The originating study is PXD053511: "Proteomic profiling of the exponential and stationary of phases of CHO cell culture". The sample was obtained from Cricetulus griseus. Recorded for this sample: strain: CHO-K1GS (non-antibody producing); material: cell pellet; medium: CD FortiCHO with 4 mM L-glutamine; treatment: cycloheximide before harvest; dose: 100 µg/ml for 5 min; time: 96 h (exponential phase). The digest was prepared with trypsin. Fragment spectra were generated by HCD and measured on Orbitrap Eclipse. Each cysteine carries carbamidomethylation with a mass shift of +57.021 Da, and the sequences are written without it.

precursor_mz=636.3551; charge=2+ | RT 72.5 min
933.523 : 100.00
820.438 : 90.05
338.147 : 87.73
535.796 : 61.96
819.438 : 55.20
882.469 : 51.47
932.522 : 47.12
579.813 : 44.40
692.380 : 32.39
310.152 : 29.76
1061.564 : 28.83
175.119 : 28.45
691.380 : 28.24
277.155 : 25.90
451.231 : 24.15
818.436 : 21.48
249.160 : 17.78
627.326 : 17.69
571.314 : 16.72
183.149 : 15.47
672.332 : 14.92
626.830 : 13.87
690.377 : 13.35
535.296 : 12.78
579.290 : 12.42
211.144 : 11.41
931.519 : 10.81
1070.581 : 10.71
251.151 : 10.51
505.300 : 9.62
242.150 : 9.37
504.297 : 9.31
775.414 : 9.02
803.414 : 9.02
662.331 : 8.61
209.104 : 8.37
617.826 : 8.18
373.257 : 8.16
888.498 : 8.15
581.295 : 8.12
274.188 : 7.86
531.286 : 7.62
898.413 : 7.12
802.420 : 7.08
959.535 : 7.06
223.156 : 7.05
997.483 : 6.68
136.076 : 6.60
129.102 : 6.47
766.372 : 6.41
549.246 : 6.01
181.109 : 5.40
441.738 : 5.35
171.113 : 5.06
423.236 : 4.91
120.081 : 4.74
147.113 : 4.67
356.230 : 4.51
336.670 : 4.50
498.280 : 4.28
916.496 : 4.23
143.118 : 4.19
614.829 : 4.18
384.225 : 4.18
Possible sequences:
- IYIPLPEEAAR (75%)
Explained peaks: 136.08: immonium Y | 175.12: y1 | 249.16: a2 | 277.16: b2 | 336.67: y6++ | 441.74: y8++ | 498.28: y9++ | 579.81: y10++ | 672.33: y6 | 882.47: y8
Likely also present: GLAAALLLCQNK (2+, m/z 636.36): 147.11: y1 | 171.11: b2 | 242.15: b3 | 384.23: b5 | 549.25: y4 | 662.33: y5 | 775.41: y6 | 888.50: y7 | 959.54: y8